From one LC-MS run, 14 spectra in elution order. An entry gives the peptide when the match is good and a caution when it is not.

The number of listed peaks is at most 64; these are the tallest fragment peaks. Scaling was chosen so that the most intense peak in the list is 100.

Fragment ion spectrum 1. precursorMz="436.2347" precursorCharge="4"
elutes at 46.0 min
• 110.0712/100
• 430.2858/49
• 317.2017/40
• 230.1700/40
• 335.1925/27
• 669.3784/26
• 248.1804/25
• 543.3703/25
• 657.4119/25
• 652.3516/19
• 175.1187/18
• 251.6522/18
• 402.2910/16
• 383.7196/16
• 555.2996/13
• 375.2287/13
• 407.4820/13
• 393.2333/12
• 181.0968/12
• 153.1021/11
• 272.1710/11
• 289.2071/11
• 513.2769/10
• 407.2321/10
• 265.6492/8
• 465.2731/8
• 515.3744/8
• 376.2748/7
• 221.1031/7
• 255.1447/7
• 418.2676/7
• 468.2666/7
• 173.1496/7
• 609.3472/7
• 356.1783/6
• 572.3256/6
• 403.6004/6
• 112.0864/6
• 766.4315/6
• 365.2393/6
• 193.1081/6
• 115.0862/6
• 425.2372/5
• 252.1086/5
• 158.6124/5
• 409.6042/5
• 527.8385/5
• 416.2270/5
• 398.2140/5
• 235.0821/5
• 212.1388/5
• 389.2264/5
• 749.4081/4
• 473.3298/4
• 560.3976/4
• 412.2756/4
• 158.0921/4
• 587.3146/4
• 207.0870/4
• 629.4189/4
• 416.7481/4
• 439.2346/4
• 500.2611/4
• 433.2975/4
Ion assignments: 110.0712 is Imm-H, 112.0864 is Imm-R-NH3, 158.0921 is y1-NH3, 175.1187 is y1, 230.1700 is tag ion, 252.1086 is internal NH, 255.1447 is y2-NH3, 272.1710 is y2, 289.2071 is a1, 317.2017 is b1, 335.1925 is y6²⁺, 383.7196 is y7²⁺, 389.2264 is b5-NH3²⁺, 398.2140 is internal PSGR, 402.2910 is a2, 412.2756 is b2-H2O, 425.2372 is y8-H3PO4²⁺, 430.2858 is b2, 468.2666 is y4-NH3, 515.3744 is a3, 543.3703 is b3, 555.2996 is y5-NH3, 572.3256 is y5, 629.4189 is a4, 652.3516 is y6-NH3, 657.4119 is b4, 669.3784 is y6, 749.4081 is y7-NH3, 766.4315 is y7
Putative peptide: [TMT6plex]-SLLNHT[Phospho]PPSGRPR isolated at M+1
Match confidence: firm, 99%

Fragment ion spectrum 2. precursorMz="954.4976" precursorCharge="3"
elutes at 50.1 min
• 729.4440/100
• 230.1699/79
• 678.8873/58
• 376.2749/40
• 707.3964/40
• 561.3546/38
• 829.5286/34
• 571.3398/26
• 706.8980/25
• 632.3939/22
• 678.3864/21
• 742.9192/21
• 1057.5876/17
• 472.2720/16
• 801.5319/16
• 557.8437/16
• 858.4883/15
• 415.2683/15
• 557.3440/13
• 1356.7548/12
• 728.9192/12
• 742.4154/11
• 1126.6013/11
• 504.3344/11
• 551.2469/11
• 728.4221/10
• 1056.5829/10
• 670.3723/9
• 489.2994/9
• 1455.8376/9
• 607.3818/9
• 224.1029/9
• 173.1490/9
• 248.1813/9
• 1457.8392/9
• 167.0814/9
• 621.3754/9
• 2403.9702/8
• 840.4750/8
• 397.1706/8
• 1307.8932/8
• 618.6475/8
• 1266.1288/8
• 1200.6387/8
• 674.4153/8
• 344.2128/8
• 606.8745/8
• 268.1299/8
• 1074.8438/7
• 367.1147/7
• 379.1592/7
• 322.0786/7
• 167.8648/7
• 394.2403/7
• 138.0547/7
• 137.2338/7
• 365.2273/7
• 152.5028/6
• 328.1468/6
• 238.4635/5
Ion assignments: 230.1699 is tag ion, 322.0786 is internal PGS[Phospho], 344.2128 is b1, 365.2273 is y5²⁺, 376.2749 is y1, 415.2683 is b3²⁺, 472.2720 is b2, 504.3344 is y2, 561.3546 is y3, 571.3398 is b6²⁺, 632.3939 is y4, 729.4440 is y5, 801.5319 is a3, 829.5286 is b3, 840.4750 is y6-H2O, 858.4883 is y6, 1056.5829 is y8, 1057.5876 is y8 isotope
Putative peptide: [TMT6plex]-NQK[TMT6plex]PSQVNGAPGS[Phospho]PTEPAGQK[TMT6plex] isolated at M+2
Match confidence: fair, 70%
Runners-up: [TMT6plex]-NQK[TMT6plex]PS[Phospho]QVN[Deamidated]GAPGSPTEPAGQK[TMT6plex] isolated at M+1 (speculative, 20%); [TMT6plex]-NQK[TMT6plex]PS[Phospho]QVNGAPGSPTEPAGQK[TMT6plex] isolated at M+2 (speculative, 5%)

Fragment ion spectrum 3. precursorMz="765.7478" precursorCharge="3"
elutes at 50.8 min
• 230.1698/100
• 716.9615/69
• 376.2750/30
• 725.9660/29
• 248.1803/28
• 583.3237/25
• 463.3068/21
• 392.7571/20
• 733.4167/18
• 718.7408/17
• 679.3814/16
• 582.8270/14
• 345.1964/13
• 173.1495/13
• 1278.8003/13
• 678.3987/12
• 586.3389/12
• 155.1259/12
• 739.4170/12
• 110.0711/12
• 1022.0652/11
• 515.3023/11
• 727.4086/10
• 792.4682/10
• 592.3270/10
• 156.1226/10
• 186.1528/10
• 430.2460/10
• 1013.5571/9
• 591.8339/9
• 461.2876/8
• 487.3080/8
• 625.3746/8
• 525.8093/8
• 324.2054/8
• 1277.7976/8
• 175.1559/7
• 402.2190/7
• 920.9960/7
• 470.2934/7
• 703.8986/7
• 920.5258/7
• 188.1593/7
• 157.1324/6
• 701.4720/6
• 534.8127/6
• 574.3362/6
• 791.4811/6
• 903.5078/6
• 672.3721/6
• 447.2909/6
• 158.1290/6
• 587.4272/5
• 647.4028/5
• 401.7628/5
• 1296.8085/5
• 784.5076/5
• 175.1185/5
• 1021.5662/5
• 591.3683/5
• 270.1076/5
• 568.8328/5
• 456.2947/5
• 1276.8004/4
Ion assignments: 110.0711 is Imm-H, 230.1698 is tag ion, 376.2750 is y1, 392.7571 is b3-H3PO4²⁺, 461.2876 is b4-H3PO4²⁺, 463.3068 is y2, 525.8093 is b5-H3PO4²⁺, 574.3362 is y3-NH3, 582.8270 is b6-H3PO4²⁺, 583.3237 is b6-H3PO4²⁺ isotope, 587.4272 is b1, 591.3683 is y3, 678.3987 is y4, 701.4720 is b2, 784.5076 is b3-H3PO4, 791.4811 is y5
Putative peptide: [TMT6plex]-K[TMT6plex]NT[Phospho]HENIQLSQSK[TMT6plex] isolated at M+1
Match confidence: good, 95%

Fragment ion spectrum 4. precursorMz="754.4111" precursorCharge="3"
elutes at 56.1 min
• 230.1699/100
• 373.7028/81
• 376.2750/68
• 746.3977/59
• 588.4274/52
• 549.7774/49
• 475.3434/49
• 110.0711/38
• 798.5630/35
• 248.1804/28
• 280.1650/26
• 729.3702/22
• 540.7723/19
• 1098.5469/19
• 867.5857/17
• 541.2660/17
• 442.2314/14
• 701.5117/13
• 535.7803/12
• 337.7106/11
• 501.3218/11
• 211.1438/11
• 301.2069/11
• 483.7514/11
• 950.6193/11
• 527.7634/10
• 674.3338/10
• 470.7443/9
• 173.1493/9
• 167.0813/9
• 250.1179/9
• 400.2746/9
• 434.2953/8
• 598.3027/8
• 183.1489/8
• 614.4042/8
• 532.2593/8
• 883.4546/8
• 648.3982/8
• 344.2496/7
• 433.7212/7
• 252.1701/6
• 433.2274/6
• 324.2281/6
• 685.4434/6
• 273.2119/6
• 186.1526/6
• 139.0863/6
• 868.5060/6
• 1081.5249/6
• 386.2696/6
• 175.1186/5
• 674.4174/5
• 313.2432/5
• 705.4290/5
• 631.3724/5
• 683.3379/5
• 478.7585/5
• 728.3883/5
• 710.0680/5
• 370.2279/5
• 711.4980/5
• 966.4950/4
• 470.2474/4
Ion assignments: 110.0711 is Imm-H, 183.1489 is internal PL-CO, 211.1438 is internal PL, 230.1699 is tag ion, 324.2281 is internal PLL, 373.7028 is b5²⁺, 376.2750 is y1, 386.2696 is b1, 433.2274 is b6-H2O²⁺, 433.7212 is b6-NH3²⁺, 434.2953 is y6-H3PO4²⁺, 442.2314 is b6²⁺, 475.3434 is y2, 483.7514 is b7-H2O²⁺, 540.7723 is b8-H2O²⁺, 541.2660 is b8-NH3²⁺, 549.7774 is b8²⁺, 588.4274 is y3, 598.3027 is b9²⁺, 631.3724 is b4, 683.3379 is b11-H3PO4²⁺, 701.5117 is y4, 728.3883 is b5-H2O, 729.3702 is b5-NH3, 746.3977 is b5, 798.5630 is y5, 867.5857 is y6-H3PO4, 883.4546 is b6, 966.4950 is b7-H2O, 1081.5249 is b8-NH3, 1098.5469 is b8
Putative peptide: [TMT6plex]-RTGSDHTNPTS[Phospho]PLLVK[TMT6plex]
Match confidence: good, 95%

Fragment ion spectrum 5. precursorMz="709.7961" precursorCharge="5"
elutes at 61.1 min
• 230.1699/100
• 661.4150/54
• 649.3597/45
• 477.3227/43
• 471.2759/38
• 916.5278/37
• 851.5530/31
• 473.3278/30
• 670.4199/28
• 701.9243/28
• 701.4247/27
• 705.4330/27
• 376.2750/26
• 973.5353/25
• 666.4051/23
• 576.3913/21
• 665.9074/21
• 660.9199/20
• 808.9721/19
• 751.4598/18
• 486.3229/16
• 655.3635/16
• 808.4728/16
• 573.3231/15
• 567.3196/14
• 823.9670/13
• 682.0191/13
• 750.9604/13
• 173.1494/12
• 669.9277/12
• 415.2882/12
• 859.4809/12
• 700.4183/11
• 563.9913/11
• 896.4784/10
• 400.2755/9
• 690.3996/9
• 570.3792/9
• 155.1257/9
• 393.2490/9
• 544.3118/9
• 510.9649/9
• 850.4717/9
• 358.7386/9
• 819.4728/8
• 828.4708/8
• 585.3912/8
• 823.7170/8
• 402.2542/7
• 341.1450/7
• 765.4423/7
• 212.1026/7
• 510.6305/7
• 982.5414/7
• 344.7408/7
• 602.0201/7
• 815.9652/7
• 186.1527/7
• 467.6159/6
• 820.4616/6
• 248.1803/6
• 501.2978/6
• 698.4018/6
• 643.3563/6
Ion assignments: 230.1699 is tag ion, 341.1450 is internal PNE, 358.7386 is b2²⁺, 376.2750 is y1, 393.2490 is b3-H3PO4²⁺, 477.3227 is y2, 486.3229 is internal AGK[TMT6plex], 576.3913 is y3, 585.3912 is internal VAGK[TMT6plex], 665.9074 is y8²⁺, 666.4051 is y8²⁺ isotope, 682.0191 is b11³⁺, 698.4018 is internal K[TMT6plex]PNE, 701.4247 is y9²⁺, 701.9243 is y9²⁺ isotope, 705.4330 is y4, 750.9604 is y10²⁺, 751.4598 is y10²⁺ isotope, 765.4423 is b7-H3PO4²⁺, 808.4728 is y11²⁺, 808.9721 is y11²⁺ isotope, 815.9652 is b8-H3PO4²⁺, 819.4728 is y5, 859.4809 is b9-H3PO4²⁺, 916.5278 is y6, 973.5353 is b11-H3PO4²⁺
Putative peptide: [TMT6plex]-K[TMT6plex]ES[Phospho]K[TMT6plex]EEETSIDVAGK[TMT6plex]PNEVTK[TMT6plex] isolated at M+1
Match confidence: good, 90%
Runners-up: [TMT6plex]-K[TMT6plex]ESK[TMT6plex]EEET[Phospho]SIDVAGK[TMT6plex]PNEVTK[TMT6plex] isolated at M+1 (speculative, 5%)
Same sequence; the site is what is uncertain.

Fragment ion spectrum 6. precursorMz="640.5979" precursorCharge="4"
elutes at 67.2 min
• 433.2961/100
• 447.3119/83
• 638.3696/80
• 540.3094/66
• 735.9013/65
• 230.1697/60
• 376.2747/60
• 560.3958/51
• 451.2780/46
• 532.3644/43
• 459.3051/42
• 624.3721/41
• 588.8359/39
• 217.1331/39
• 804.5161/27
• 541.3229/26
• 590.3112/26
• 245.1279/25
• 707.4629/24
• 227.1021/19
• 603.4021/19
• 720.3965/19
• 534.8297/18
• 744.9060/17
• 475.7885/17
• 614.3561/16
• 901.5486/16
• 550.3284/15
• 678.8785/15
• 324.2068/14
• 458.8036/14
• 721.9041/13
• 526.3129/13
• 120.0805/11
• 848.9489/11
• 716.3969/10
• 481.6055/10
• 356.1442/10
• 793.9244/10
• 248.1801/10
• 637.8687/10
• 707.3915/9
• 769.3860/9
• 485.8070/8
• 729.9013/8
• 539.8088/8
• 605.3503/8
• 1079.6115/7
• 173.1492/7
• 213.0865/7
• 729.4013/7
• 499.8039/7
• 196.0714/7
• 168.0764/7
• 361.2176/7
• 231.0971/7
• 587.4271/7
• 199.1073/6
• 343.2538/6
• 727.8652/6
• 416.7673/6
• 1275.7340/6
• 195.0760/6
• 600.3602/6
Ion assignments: 120.0805 is Imm-F, 230.1697 is tag ion, 376.2747 is y1, 416.7673 is b4²⁺, 447.3119 is y2, 451.2780 is b5-H3PO4²⁺, 499.8039 is b6-H3PO4²⁺, 550.3284 is b7-H3PO4²⁺, 560.3958 is y3, 587.4271 is b1, 590.3112 is b7-H2O²⁺, 614.3561 is b8-H3PO4²⁺, 678.8785 is b9-H3PO4²⁺, 707.4629 is y4, 727.8652 is b9²⁺, 729.4013 is b10-H3PO4²⁺, 729.9013 is b10-H3PO4²⁺ isotope, 769.3860 is b10-H2O²⁺, 804.5161 is y5, 901.5486 is b5-H3PO4
Putative peptide: [TMT6plex]-K[TMT6plex]STGS[Phospho]PTQETQAPFIAK[TMT6plex] isolated at M+1
Match confidence: good, 95%

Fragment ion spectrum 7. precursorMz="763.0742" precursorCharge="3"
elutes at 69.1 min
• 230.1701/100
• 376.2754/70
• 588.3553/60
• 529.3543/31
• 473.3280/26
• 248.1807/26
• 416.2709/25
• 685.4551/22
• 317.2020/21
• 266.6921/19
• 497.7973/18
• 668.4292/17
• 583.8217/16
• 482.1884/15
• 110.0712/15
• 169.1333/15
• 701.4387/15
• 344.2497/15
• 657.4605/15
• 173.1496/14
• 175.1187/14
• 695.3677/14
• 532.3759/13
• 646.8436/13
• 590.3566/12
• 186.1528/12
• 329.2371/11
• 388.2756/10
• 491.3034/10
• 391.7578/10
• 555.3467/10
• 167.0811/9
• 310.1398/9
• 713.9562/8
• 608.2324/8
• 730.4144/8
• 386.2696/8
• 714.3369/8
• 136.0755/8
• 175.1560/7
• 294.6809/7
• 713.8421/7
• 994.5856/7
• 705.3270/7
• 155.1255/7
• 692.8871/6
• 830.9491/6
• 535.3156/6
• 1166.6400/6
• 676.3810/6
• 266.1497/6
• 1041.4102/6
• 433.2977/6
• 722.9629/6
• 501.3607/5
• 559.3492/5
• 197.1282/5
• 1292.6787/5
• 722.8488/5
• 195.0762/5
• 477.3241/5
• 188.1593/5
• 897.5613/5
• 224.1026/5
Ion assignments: 230.1701 is tag ion, 294.6809 is y3²⁺, 310.1398 is internal PPD, 376.2754 is y1, 386.2696 is b1, 391.7578 is b5²⁺, 482.1884 is internal PPDGN[Deamidated], 491.3034 is y2, 497.7973 is b7²⁺, 555.3467 is b3-NH3, 583.8217 is b9²⁺, 588.3553 is y3, 646.8436 is b11-H3PO4²⁺, 657.4605 is a4, 668.4292 is b4-NH3, 685.4551 is b4, 695.3677 is b12-H3PO4²⁺, 701.4387 is y4, 730.4144 is prec-H3PO4³⁺, 897.5613 is y6, 994.5856 is b7, 1166.6400 is b9, 1292.6787 is b11-H3PO4
Putative peptide: [TMT6plex]-RSVLPPDGN[Deamidated]GS[Phospho]PVLPDK[TMT6plex]
Match confidence: good, 90%

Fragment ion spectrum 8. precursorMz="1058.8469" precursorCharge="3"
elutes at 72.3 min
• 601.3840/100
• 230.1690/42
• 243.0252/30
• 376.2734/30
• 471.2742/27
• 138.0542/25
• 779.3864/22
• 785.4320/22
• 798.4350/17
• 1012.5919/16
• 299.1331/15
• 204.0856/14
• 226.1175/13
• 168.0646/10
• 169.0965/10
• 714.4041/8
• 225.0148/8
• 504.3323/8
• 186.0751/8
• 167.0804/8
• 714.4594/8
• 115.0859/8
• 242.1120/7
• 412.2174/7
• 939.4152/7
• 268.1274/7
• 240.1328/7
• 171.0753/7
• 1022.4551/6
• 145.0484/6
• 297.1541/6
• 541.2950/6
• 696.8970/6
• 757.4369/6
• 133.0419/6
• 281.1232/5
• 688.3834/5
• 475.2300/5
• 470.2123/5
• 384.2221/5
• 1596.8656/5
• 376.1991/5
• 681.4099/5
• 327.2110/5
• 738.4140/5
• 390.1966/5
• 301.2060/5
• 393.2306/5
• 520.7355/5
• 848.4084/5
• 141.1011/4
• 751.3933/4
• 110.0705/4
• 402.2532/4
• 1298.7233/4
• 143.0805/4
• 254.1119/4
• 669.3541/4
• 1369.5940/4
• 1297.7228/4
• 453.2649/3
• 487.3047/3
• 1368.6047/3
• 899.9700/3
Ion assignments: 133.0419 is Imm-C(cam), 230.1690 is tag ion, 281.1232 is internal PSN-H2O, 299.1331 is internal PSN, 301.2060 is b1, 376.2734 is y1, 402.2532 is b2, 412.2174 is internal PSNI, 471.2742 is b3-H3PO4, 487.3047 is y2-NH3, 504.3323 is y2, 601.3840 is y3, 681.4099 is b5-H3PO4, 751.3933 is a5, 779.3864 is b5, 939.4152 is b6, 1012.5919 is y7, 1022.4551 is b7-H2O, 1297.7228 is y10, 1298.7233 is y10 isotope, 1368.6047 is b11-H2O
Putative peptide: [TMT6plex]-ATS[Phospho]PLC[Carbamidomethyl]TSTASMVSSSPSTPSNIPQK[TMT6plex]
Match confidence: good, 90%

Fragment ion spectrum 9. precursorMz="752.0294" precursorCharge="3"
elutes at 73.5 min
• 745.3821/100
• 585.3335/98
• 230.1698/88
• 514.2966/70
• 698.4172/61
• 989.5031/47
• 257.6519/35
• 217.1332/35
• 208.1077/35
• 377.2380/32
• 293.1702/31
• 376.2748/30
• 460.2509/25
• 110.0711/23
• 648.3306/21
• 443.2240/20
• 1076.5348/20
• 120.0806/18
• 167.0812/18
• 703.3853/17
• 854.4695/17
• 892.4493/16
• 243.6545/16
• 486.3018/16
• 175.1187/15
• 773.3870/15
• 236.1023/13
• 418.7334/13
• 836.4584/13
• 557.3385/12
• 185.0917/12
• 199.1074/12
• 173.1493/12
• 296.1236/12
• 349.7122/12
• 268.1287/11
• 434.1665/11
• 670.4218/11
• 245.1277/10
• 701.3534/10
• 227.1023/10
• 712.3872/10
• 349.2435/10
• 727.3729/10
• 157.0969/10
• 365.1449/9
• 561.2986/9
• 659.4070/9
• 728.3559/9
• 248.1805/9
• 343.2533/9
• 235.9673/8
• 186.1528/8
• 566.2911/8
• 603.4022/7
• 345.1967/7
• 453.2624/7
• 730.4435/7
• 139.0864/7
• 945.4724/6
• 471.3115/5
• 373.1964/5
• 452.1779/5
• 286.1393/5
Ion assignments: 110.0711 is Imm-H, 120.0806 is Imm-F, 157.0969 is internal SP-CO, 167.0812 is internal SP-H2O, 175.1187 is y1, 185.0917 is internal SP, 199.1074 is internal TP, 217.1332 is internal PF-CO, 230.1698 is tag ion, 245.1277 is internal PF, 257.6519 is b2²⁺, 268.1287 is internal PST-H2O, 286.1393 is internal PST, 293.1702 is b3²⁺, 349.2435 is a1, 349.7122 is b4²⁺, 373.1964 is y7²⁺, 377.2380 is b1, 443.2240 is y4-NH3, 460.2509 is y4, 486.3018 is a2, 514.2966 is b2, 557.3385 is a3, 561.2986 is y5, 585.3335 is b3, 648.3306 is y6, 670.4218 is a4, 698.4172 is b4, 727.3729 is y7-H2O, 728.3559 is y7-NH3, 745.3821 is y7, 854.4695 is b6-H3PO4, 892.4493 is y8, 989.5031 is y9, 1076.5348 is y10
Putative peptide: [TMT6plex]-FHALSS[Phospho]PQSPFPSTPTSR isolated at M+1
Match confidence: fair, 75%
Runners-up: [TMT6plex]-FHALS[Phospho]SPQSPFPSTPTSR isolated at M+1 (speculative, 15%); [TMT6plex]-FHALSS[Phospho]PQ[Deamidated]SPFPSTPTSR (speculative, 5%)

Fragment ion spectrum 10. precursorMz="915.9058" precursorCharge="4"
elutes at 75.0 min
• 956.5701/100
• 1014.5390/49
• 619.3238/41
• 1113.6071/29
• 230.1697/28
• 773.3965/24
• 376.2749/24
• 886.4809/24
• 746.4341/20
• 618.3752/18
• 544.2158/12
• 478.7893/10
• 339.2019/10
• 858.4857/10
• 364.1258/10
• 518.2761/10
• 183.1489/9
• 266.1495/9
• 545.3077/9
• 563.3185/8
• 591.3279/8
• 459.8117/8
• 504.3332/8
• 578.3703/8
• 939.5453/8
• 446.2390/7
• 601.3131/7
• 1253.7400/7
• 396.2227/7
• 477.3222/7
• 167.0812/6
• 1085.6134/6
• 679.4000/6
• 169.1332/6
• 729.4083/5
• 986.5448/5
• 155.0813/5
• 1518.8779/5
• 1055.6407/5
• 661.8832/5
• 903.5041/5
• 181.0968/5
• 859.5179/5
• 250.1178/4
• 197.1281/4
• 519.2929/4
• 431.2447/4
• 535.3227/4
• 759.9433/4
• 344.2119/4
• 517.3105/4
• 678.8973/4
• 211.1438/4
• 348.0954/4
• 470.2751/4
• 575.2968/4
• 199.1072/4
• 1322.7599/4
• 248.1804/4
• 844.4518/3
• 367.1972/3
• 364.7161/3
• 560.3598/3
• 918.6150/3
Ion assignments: 230.1697 is tag ion, 376.2749 is y1, 459.8117 is b4²⁺, 477.3222 is y2, 560.3598 is y3-H2O, 578.3703 is y3, 678.8973 is b8²⁺, 679.4000 is b8²⁺ isotope, 918.6150 is b4
Putative peptide: [TMT6plex]-ALFK[TMT6plex]PPEDSQDDES[Phospho]DS[Phospho]DAEEEQTTK[TMT6plex] isolated at M+2
Match confidence: speculative, 20%
Runners-up: [TMT6plex]-ALFK[TMT6plex]PPEDS[Phospho]QDDES[Phospho]DSDAEEEQTTK[TMT6plex] isolated at M+2 (speculative, 15%); [TMT6plex]-ALFK[TMT6plex]PPEDS[Phospho]QDDESDS[Phospho]DAEEEQTTK[TMT6plex] isolated at M+2 (speculative, 15%)
Same sequence; the site is what is uncertain.

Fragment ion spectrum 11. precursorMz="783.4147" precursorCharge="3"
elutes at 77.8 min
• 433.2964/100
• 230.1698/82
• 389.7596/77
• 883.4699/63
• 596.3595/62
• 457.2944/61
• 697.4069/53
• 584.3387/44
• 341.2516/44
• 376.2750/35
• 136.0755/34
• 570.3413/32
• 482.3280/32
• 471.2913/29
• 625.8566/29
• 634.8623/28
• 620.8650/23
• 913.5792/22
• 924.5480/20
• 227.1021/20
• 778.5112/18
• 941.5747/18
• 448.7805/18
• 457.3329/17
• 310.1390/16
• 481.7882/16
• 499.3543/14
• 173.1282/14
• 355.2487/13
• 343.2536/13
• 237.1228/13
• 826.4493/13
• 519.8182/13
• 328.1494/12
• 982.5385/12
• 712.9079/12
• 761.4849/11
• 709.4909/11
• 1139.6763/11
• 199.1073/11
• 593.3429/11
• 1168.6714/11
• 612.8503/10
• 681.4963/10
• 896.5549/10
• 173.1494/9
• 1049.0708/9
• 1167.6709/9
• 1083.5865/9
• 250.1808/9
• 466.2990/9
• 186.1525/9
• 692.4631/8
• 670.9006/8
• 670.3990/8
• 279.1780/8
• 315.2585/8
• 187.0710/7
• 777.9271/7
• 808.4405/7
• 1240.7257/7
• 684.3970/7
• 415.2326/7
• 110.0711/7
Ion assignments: 136.0755 is Imm-Y, 187.0710 is internal GE, 230.1698 is tag ion, 250.1808 is b2²⁺, 315.2585 is a1, 343.2536 is b1, 355.2487 is b4²⁺, 376.2750 is y1, 389.7596 is b5-H3PO4²⁺, 433.2964 is y2, 471.2913 is b6-H3PO4²⁺, 482.3280 is b2-NH3, 499.3543 is b2, 519.8182 is b7-H3PO4²⁺, 596.3595 is y3, 681.4963 is a4, 692.4631 is b4-NH3, 697.4069 is y4, 709.4909 is b4, 778.5112 is b5-H3PO4, 808.4405 is y5-H2O, 826.4493 is y5, 883.4699 is y6, 941.5747 is b6-H3PO4, 982.5385 is y7, 1083.5865 is y8
Putative peptide: [TMT6plex]-LRPLS[Phospho]YPQTVGETYGK[TMT6plex] isolated at M+1
Match confidence: firm, 98%

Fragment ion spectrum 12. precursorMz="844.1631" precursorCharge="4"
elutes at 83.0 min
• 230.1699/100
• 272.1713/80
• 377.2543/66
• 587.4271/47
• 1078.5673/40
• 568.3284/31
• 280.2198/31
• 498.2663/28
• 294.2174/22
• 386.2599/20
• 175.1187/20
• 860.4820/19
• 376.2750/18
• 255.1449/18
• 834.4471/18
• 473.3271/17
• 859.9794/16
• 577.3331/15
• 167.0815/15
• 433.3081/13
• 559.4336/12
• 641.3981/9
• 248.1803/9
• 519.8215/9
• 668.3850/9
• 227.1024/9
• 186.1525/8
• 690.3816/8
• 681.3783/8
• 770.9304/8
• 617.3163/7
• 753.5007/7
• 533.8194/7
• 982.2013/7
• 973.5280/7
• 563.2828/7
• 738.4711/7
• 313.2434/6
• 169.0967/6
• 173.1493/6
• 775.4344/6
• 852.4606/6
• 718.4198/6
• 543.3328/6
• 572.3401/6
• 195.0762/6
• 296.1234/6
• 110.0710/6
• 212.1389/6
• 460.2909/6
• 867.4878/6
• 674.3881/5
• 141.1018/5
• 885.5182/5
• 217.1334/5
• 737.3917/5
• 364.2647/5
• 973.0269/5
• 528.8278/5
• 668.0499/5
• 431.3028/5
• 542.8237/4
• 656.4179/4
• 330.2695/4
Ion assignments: 141.1018 is internal PA-CO, 169.0967 is internal PA, 175.1187 is y1, 227.1024 is internal PE, 230.1699 is tag ion, 255.1449 is y2-NH3, 272.1713 is y2, 294.2174 is b1²⁺, 377.2543 is b3-H3PO4²⁺, 498.2663 is y4, 533.8194 is b6-H3PO4²⁺, 559.4336 is a1, 587.4271 is b1, 617.3163 is b7-H3PO4²⁺, 641.3981 is internal PWK[TMT6plex], 718.4198 is y11-H3PO4²⁺, 737.3917 is y7-H3PO4, 753.5007 is b3-H3PO4, 834.4471 is b3-NH3, 859.9794 is y13-H3PO4²⁺, 860.4820 is y13-H3PO4²⁺ isotope, 867.4878 is internal PEPWK[TMT6plex], 885.5182 is internal PWK[TMT6plex]PF, 973.0269 is y15-H3PO4²⁺, 973.5280 is y15-H3PO4²⁺ isotope, 1078.5673 is y10-H3PO4
Putative peptide: [TMT6plex]-K[TMT6plex]PS[Phospho]PSES[Phospho]PEPWK[TMT6plex]PFPAVS[Phospho]PEPR
Match confidence: fair, 70%
Runners-up: [TMT6plex]-K[TMT6plex]PSPS[Phospho]ES[Phospho]PEPWK[TMT6plex]PFPAVS[Phospho]PEPR (speculative, 5%)
Same sequence; the site is what is uncertain.

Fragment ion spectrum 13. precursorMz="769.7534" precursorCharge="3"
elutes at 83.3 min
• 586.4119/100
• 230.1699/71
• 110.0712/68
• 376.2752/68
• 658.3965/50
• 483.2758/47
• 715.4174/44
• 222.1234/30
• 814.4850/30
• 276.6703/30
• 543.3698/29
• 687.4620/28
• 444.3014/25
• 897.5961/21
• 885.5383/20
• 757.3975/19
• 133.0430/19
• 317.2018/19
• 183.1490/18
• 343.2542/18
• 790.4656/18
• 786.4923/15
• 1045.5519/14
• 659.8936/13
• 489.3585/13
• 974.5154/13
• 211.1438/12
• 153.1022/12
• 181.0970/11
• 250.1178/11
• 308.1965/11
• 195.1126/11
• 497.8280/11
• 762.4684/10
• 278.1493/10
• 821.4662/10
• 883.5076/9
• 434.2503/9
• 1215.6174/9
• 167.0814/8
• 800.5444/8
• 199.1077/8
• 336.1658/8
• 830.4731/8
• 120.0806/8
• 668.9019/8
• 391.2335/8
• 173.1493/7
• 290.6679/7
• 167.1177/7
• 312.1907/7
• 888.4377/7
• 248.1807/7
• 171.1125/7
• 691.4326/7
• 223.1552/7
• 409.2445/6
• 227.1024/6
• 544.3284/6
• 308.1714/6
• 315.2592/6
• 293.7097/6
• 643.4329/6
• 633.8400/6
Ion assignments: 133.0430 is Imm-C(cam), 167.1177 is internal PP-CO, 171.1125 is internal TP-CO, 181.0970 is internal TP-H2O, 183.1490 is internal PL-CO, 195.1126 is internal PP, 199.1077 is internal TP, 211.1438 is internal PL, 230.1699 is tag ion, 293.7097 is y3²⁺, 308.1965 is internal PPL, 312.1907 is internal PLT, 315.2592 is a1, 343.2542 is b1, 376.2752 is y1, 409.2445 is internal TPPL, 444.3014 is b2, 489.3585 is y2, 497.8280 is y7²⁺, 543.3698 is b3, 586.4119 is y3, 658.3965 is b4, 687.4620 is y4, 715.4174 is b5, 786.4923 is a6, 800.5444 is y5, 814.4850 is b6, 897.5961 is y6, 974.5154 is b7, 1045.5519 is b8, 1215.6174 is b10-H3PO4
Putative peptide: [TMT6plex]-LTVN[Deamidated]GVC[Carbamidomethyl]AS[Phospho]TPPLTPIK[TMT6plex]
Match confidence: good, 90%

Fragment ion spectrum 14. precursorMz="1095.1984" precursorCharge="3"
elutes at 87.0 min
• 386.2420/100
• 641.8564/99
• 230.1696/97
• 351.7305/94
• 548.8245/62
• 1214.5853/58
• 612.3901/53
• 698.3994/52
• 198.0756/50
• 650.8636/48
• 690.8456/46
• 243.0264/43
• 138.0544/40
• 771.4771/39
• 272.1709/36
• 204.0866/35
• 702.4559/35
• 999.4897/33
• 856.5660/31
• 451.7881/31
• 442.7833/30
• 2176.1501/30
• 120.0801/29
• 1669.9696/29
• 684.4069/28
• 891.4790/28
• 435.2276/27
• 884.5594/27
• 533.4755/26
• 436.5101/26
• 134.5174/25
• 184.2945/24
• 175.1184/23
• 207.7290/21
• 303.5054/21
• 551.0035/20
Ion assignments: 120.0801 is Imm-F, 175.1184 is y1, 230.1696 is tag ion, 272.1709 is y2, 351.7305 is b2²⁺, 386.2420 is b3-H3PO4²⁺, 435.2276 is b3²⁺, 442.7833 is b4-H3PO4²⁺, 548.8245 is b6-H3PO4²⁺, 641.8564 is b8-H3PO4²⁺, 690.8456 is b8²⁺, 698.3994 is b9-H3PO4²⁺, 702.4559 is b2, 771.4771 is b3-H3PO4, 884.5594 is b4-H3PO4, 999.4897 is y9, 1214.5853 is y11
Putative peptide: [TMT6plex]-K[TMT6plex]DS[Phospho]LPDADLASC[Carbamidomethyl]GSLSQSSASFFTPR isolated at M+1
Match confidence: good, 90%

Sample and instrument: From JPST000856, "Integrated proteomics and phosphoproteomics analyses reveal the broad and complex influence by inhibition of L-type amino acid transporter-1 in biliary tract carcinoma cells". Derived from Homo sapiens. Experimental condition: strain: HuCCT1; material: biliary tract cancer cells; extract: IMAC phosphopeptide enrichment. Protease used: trypsin. MS/MS acquired on Q Exactive.